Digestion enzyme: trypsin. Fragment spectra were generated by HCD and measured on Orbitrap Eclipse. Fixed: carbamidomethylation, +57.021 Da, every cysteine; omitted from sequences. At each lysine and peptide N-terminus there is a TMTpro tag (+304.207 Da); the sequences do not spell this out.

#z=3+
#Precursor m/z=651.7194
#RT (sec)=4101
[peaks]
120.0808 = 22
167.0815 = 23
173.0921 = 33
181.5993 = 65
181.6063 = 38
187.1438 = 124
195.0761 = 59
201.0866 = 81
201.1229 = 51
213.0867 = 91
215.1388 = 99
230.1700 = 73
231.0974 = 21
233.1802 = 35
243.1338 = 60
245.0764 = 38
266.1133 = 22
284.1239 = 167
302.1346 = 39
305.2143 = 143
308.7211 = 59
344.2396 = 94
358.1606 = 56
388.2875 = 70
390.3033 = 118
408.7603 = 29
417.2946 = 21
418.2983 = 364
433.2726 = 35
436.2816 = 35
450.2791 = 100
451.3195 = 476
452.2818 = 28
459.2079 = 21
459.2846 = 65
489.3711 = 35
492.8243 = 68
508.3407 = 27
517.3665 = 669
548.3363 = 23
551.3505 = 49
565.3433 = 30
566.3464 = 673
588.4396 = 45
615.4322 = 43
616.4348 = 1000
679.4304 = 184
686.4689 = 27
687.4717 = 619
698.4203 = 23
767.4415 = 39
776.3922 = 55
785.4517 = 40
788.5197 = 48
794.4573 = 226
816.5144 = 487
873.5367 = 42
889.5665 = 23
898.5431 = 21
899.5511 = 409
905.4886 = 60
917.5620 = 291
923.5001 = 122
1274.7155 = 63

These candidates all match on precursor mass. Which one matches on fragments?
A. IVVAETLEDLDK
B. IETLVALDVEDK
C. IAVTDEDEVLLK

Choose A, IVVAETLEDLDK. Matched b and y ions stand at 12 for A, 4 for B and 2 for C.

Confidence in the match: near certain, 99%
Assignments: 451.32 (y1), 566.35 (y2), 679.43 (y3), 794.46 (y4), 923.50 (y5), 418.30 (b1), 517.37 (b2), 616.43 (b3), 687.47 (b4), 816.51 (b5), 917.56 (b6), 1274.72 (b9), 548.34 (y2-H2O), 905.49 (y5-H2O), 899.55 (b6-H2O), 390.30 (a1), 489.37 (a2), 588.44 (a3), 788.52 (a5), 889.57 (a6), 173.09 (internal AE-CO), 187.14 (internal TL-CO), 201.09 (internal AE), 213.09 (internal ET-H2O), 215.14 (internal TL), 231.10 (internal ET), 243.13 (internal LE), 245.08 (internal ED), 284.12 (internal AET-H2O), 302.13 (internal AET), 358.16 (internal LED), 459.21 (internal TLED), 305.21 (cleaved tag)